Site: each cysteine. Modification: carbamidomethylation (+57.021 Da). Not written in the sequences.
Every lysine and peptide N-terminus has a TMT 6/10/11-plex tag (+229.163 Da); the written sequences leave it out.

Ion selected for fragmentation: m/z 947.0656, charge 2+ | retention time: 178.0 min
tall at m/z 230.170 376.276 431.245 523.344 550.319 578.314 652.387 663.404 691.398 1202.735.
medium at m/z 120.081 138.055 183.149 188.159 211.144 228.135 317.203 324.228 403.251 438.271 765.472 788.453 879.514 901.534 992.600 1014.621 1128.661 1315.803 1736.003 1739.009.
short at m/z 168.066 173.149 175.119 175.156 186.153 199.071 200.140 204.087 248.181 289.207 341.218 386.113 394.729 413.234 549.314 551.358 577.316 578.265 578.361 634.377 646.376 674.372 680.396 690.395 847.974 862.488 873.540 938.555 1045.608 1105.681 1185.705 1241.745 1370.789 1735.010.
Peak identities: y1 376.276, y2 523.344, y3 652.387, y4 765.472, y5 879.514, y6 992.600, y7 1105.681, y8 1202.735, b1 317.203, b2 431.245, b3 578.314, b4 691.398, b5 788.453, b6 901.534, b7 1014.621, b8 1128.661, b9 1241.745, b10 1370.789, y3-H2O 634.377, y5-NH3 862.488, y8-NH3 1185.705, b2-H2O 413.234, b4-NH3 674.372, a1 289.207, a2 403.251, a3 550.319, a4 663.404, a6 873.540, precursor-NH3++ 938.555, internal LP-CO 183.149, internal LN-CO 200.140, internal LP 211.144, internal LN 228.135, internal LPL 324.228, internal LLN 341.218, internal PLLN 438.271, internal PLLNI 551.358, internal PLLNIE 680.396, imm F 120.081, tag ion 230.170
Proposed peptides:
#1 SNFLPLLNIEFK, confident
Modified residues: only the fixed ones | Calculated monoisotopic mass: 1892.1177 Da | Share of listed intensity explained: 90% | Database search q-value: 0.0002 | From protein: DENN domain-containing protein 4C (DENND4C, Q5VZ89) | Protein's organism: Homo sapiens | Order taken from the database: none

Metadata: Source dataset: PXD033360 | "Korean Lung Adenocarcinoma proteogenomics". Sampled organism(s): Homo sapiens. The digest was prepared with trypsin. Instrument: Q Exactive (fragmentation by HCD).